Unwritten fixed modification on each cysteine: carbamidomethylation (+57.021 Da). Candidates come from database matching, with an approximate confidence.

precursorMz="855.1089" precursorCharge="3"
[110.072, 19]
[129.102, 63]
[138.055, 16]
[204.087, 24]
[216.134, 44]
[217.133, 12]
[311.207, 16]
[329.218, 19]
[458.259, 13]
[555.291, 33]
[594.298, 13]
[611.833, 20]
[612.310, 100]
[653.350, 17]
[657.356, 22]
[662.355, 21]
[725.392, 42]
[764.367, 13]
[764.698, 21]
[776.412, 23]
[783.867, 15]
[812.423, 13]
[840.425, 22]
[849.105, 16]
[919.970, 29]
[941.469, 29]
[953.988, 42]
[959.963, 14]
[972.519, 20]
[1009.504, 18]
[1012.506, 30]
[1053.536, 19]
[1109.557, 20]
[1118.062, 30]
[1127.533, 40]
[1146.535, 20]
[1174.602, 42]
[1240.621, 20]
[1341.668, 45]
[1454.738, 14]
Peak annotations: 110.07 (imm. H) | 129.10 (y1-H2O) | 216.13 (b2) | 311.21 (b3-H2O) | 329.22 (b3) | 458.26 (b4) | 555.29 (b10++) | 594.30 (y6-H2O) | 611.83 (b11++) | 612.31 (y6) | 653.35 (b12-H2O++) | 657.36 (b6) | 662.36 (b12++) | 725.39 (y7) | 776.41 (b14++) | 840.43 (y8) | 849.11 (precursor-H2O+++) | 919.97 (b17++) | 941.47 (y9) | 953.99 (y18++) | 972.52 (b9) | 1009.50 (y19-NH3++) | 1012.51 (y10) | 1053.54 (y20++) | 1118.06 (y21++) | 1127.53 (y11) | 1174.60 (y22++) | 1240.62 (y12) | 1341.67 (y13) | 1454.74 (y14)
Putative peptide: SKLEAQPFAHLTIN[+0.9840]ATDIPSGSHK - firm, 99%
Mods: deamidation on N14
Elemental formula: C113H179N31O37
Monoisotopic mass: 2562.3078 Da
Intensity explained: 84%
Backbone bonds with an ion: 14 of 23
Protein match: Tumor necrosis factor ligand superfamily member 11 (TNFSF11, O14788)

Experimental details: Taxonomy: Homo sapiens. Cleavage enzyme: trypsin. Ion dissociation was performed by HCD.